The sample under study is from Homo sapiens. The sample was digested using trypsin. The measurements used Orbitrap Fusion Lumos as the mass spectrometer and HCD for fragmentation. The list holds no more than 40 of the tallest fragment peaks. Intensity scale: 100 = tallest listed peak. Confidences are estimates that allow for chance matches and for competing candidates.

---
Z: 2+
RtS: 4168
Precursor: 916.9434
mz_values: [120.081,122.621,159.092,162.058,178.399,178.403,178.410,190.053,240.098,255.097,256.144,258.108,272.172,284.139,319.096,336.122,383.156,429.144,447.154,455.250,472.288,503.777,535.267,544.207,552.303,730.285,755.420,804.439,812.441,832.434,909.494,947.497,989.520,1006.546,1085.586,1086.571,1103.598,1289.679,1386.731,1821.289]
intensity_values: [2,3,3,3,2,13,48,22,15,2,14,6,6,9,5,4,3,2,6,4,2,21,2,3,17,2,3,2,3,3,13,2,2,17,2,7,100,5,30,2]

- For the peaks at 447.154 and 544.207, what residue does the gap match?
  For a gap of 97.053, the match is proline (P), with residue mass 97.053.

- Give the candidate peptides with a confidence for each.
    [+42.0106]-M[+15.9949]EQPWPPPGPWSLPR (very strong, 99%)

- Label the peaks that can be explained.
  1103.598 y10, 1386.731 y12, 190.053 b1, 503.777 y9^2, 1006.546 y9, 552.303 y10^2, 240.098 internal EQ-18, 256.144 internal PW-28, 909.494 y8, 284.139 internal PW, 1086.571 y10-17, 447.154 b3, 272.172 y2, 258.108 internal EQ, 1289.679 y11, 319.096 b2, 455.250 y8^2, 812.441 y7, 544.207 b4, 383.156 b3-64, 159.092 Imm-W, 755.420 y6, 162.058 a1, 429.144 b3-18, 472.288 y4, 255.097 b2-64, 989.520 y9-17, 1085.586 y10-18, 730.285 b5, 535.267 internal PPGPW

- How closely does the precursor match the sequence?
  By calculation the m/z is 916.9431, which means an error of +0.4 ppm.

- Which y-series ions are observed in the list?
  y2, y4, y6, y7, y8, y9, y10, y11 and y12.